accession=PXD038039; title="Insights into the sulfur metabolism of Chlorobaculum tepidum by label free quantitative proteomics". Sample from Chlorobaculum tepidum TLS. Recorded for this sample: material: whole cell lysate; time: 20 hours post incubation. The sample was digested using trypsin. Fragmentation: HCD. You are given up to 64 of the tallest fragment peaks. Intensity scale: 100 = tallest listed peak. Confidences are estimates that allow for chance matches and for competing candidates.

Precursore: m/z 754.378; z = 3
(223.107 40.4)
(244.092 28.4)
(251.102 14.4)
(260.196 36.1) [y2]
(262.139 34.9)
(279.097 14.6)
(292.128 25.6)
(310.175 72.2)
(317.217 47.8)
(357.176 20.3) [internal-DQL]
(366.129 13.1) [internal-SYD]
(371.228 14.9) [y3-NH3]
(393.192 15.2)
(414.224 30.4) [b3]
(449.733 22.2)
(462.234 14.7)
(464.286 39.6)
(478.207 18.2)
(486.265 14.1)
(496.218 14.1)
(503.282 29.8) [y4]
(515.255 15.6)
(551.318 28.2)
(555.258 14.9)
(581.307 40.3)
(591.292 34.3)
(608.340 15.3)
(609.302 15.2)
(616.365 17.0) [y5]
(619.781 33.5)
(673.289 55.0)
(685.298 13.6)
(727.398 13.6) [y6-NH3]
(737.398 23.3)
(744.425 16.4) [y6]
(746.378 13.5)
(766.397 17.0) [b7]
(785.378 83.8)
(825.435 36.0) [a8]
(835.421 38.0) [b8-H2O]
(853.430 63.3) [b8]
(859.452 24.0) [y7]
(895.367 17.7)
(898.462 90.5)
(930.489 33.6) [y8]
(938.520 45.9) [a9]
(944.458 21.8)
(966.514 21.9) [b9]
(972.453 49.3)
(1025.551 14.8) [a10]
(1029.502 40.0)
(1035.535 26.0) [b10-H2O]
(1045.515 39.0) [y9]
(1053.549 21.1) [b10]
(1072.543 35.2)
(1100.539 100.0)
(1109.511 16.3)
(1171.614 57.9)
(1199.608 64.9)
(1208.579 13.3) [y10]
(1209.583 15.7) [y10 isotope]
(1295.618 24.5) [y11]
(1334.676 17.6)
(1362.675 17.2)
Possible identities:
* AWRPAPSSISYDADQLDQLK (high, 99%)
Formula: C100H153N27O33
Matched intensity: 32%
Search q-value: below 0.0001
Organism: Chlorobaculum tepidum